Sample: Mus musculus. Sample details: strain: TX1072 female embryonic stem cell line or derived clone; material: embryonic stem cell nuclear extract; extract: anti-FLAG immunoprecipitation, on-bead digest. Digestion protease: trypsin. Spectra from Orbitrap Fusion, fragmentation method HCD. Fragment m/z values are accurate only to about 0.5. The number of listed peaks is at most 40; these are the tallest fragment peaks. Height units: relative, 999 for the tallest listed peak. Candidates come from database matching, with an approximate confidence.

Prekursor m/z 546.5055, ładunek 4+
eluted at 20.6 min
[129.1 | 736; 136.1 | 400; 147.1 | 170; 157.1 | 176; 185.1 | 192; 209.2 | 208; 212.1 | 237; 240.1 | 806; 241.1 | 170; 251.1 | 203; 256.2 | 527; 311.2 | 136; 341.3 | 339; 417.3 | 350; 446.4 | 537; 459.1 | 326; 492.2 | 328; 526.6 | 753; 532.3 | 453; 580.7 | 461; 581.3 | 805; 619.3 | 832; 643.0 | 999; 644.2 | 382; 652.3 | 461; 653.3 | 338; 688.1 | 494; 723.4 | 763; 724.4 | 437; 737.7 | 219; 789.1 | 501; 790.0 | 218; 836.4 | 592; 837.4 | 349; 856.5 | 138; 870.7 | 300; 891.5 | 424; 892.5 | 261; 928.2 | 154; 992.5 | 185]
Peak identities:
| m/z | ion |
|---|---|
| 136.1 | imm Y |
| 157.1 | y1-H2O |
| 209.2 | y4^2+ |
| 240.1 | b2-H2O |
| 311.2 | b3-H2O |
| 417.3 | y4 |
| 446.4 | y8^2+ |
| 459.1 | y12^3+ |
| 492.2 | y13^3+ |
| 526.6 | y14^3+ |
| 532.3 | y5 |
| 580.7 | y15^3+ |
| 619.3 | y16^3+ |
| 643.0 | y17^3+ |
| 688.1 | y12^2+ |
| 737.7 | y13^2+ |
| 789.1 | y14^2+ |
| 870.7 | y15^2+ |
| 891.5 | y8 |
| 892.5 | y8 isotope |
| 928.2 | y16^2+ |
Peptide call: EQADYCVSHMKPYVDGKGR (almost certain, 99%)
Formula: C93H143N27O30S2; Calculated monoisotopic mass: 2181.9936 Da; Precursor error: -0.3 ppm; Species: Mus musculus; Stretches of unproven order: E1-Q2, S8-K11, P12-V14, G16-R19